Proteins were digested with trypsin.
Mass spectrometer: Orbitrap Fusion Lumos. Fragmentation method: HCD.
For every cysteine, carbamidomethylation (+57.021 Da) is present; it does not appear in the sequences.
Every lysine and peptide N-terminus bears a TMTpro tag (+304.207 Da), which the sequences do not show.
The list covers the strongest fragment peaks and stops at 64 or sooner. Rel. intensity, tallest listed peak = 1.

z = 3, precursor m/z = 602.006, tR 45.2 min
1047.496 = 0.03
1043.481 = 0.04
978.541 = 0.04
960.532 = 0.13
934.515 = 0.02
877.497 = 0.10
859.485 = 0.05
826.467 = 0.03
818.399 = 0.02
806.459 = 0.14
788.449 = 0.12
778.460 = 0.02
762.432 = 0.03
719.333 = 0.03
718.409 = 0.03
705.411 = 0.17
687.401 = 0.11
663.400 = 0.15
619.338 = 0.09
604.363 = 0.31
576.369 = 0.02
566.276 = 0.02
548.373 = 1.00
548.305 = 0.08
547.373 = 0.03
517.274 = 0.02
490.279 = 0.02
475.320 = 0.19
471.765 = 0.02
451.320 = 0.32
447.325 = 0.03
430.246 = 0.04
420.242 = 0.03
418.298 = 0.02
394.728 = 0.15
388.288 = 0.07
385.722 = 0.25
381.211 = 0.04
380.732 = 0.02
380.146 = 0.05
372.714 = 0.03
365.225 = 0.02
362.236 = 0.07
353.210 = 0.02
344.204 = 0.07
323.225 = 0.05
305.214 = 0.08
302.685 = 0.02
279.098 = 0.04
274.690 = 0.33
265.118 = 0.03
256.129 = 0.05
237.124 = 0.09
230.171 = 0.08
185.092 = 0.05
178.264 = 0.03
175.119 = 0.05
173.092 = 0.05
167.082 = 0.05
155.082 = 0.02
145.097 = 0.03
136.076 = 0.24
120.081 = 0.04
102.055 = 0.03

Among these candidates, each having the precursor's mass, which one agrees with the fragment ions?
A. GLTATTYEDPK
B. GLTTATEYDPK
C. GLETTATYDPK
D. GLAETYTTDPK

Option C. Matched b and y ions by option: 7 for A, 9 for B, 12 for C and 6 for D.

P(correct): 99%
Annotation: y1 at 451.320, y2 at 548.373, y2++ at 274.690, y3 at 663.400, y4 at 826.467, b1 at 362.236, b2 at 475.320, b3 at 604.363, b4 at 705.411, b5 at 806.459, b6 at 877.497, b7 at 978.541, b4-H2O at 687.401, b5-H2O at 788.449, b6-H2O at 859.485, b7-H2O at 960.532, a2 at 447.325, a3 at 576.369, a5 at 778.460, int. TA-CO at 145.097, int. TA-H2O at 155.082, int. TA at 173.092, int. TY-CO at 237.124, int. TY at 265.118, int. YD at 279.098, int. TYD at 380.146, E immonium at 102.055, Y immonium at 136.076, tag ion at 305.214